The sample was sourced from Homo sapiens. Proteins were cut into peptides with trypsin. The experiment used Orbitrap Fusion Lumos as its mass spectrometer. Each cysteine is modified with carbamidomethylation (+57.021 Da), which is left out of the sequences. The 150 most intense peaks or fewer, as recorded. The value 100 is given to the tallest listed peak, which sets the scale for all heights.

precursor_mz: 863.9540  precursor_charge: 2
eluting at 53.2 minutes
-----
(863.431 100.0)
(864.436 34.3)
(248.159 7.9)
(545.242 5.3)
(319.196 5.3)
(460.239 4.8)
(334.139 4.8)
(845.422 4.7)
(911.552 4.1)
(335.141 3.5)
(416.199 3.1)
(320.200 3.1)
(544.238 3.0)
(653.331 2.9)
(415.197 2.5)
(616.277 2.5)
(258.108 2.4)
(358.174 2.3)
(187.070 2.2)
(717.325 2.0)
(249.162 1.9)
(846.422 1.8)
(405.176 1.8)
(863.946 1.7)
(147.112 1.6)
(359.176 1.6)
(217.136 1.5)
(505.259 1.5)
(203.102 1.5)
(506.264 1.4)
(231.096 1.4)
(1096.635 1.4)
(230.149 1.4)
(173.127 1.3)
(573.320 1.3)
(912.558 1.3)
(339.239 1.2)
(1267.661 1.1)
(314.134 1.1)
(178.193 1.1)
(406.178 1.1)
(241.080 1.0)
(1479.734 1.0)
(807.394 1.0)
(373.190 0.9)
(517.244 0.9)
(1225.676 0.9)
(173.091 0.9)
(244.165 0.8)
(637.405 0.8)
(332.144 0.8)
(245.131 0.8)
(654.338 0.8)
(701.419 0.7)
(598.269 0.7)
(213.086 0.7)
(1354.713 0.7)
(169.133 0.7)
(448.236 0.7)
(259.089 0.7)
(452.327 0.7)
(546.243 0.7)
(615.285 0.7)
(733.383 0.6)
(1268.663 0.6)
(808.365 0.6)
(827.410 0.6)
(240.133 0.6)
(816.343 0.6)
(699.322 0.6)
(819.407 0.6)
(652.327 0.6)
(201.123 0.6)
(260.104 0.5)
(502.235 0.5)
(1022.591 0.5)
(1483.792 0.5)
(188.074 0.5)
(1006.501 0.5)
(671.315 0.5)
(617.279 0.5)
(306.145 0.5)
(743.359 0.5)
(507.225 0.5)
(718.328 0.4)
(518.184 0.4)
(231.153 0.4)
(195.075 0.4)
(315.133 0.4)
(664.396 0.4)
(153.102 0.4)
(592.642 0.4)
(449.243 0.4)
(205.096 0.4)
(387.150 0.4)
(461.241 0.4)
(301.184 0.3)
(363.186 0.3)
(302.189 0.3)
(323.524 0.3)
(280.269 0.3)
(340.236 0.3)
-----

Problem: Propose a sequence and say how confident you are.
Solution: IMQEEGQPLKLPDTK
Est. probability: 99%

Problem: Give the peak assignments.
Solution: y1 at 147.112 | y2 at 248.159 | y3 at 363.186 | y4 at 460.239 | y5 at 573.320 | y6 at 701.419 | y8 at 911.552 | y10 at 1096.635 | y11 at 1225.676 | y12 at 1354.713 | b2 at 245.131 | b3 at 373.190 | b4 at 502.235 | b7 at 816.343 | b11 at 1267.661 | b13 at 1479.734 | y2-H2O at 230.149 | y9-NH3 at 1022.591 | y13-NH3²⁺ at 733.383 | a2 at 217.136 | parent²⁺ at 863.946 | int(PDT) at 314.134 | int(PLK) at 339.239 | int(QEE) at 387.150 | int(PLKLPD) at 664.396 | y2-H2O M+1 at 231.153 | y2 M+1 at 249.162 | y4 M+1 at 461.241 | y8 M+1 at 912.558 | b11 M+1 at 1268.663

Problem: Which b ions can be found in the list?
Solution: b2, b3, b4, b7, b11 and b13.